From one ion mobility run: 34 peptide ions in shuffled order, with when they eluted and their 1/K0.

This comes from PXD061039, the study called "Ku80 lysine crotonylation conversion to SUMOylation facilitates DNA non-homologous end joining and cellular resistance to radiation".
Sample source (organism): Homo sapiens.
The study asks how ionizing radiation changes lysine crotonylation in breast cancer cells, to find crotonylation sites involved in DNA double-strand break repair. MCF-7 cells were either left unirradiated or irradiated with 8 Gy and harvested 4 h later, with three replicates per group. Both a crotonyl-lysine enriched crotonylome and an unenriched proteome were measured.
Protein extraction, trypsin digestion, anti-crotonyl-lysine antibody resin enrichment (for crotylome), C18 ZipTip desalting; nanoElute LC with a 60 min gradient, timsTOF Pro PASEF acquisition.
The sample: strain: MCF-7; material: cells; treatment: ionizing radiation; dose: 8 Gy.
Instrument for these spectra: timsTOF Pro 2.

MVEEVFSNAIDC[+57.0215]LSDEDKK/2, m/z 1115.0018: 58.1 min, 1/K0 1.295
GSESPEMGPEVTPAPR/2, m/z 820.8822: 20.6 min, 1/K0 1.043
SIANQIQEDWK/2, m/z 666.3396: 33.4 min, 1/K0 0.959
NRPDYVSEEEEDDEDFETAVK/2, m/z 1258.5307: 33.9 min, 1/K0 1.264
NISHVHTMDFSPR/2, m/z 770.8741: 13.2 min, 1/K0 1.058
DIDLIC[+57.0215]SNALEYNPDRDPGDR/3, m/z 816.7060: 53.1 min, 1/K0 0.992
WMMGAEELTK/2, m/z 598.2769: 37.2 min, 1/K0 0.906
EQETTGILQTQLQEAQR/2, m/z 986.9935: 36.7 min, 1/K0 1.173
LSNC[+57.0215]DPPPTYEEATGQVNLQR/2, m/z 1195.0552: 33.5 min, 1/K0 1.228
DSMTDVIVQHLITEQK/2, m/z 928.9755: 63.2 min, 1/K0 1.181
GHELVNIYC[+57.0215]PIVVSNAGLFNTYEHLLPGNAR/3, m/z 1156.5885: 79.0 min, 1/K0 1.127
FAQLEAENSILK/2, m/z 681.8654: 40.0 min, 1/K0 1.002
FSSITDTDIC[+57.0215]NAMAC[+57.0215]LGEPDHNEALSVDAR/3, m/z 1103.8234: 66.4 min, 1/K0 1.084
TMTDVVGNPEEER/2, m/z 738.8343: 19.9 min, 1/K0 0.987
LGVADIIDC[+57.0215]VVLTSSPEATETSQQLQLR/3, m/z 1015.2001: 84.6 min, 1/K0 1.250
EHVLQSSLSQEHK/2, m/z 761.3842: 6.0 min, 1/K0 1.039
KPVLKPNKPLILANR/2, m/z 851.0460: 11.9 min, 1/K0 1.133
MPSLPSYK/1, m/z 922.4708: 25.6 min, 1/K0 1.144
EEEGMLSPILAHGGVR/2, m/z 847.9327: 41.4 min, 1/K0 1.078
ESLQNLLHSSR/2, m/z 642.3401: 24.7 min, 1/K0 0.990
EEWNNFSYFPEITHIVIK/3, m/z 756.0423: 77.8 min, 1/K0 0.982
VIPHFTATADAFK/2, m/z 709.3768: 34.1 min, 1/K0 1.022
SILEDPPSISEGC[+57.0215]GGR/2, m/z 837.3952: 35.1 min, 1/K0 1.055
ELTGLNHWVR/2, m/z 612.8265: 27.6 min, 1/K0 0.958
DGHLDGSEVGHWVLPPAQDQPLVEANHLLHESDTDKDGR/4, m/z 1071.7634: 60.3 min, 1/K0 1.042
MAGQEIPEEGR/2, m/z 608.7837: 10.6 min, 1/K0 0.879
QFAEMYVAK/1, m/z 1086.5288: 23.7 min, 1/K0 1.224
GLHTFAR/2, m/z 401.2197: 3.1 min, 1/K0 0.793
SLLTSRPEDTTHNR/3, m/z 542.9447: 6.9 min, 1/K0 0.841
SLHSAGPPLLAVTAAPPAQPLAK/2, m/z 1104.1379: 48.7 min, 1/K0 1.266
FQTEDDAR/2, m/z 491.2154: 3.3 min, 1/K0 0.836
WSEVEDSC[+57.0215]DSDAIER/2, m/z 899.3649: 23.1 min, 1/K0 1.097
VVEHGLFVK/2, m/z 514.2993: 12.8 min, 1/K0 0.880
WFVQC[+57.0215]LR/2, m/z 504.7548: 37.7 min, 1/K0 0.864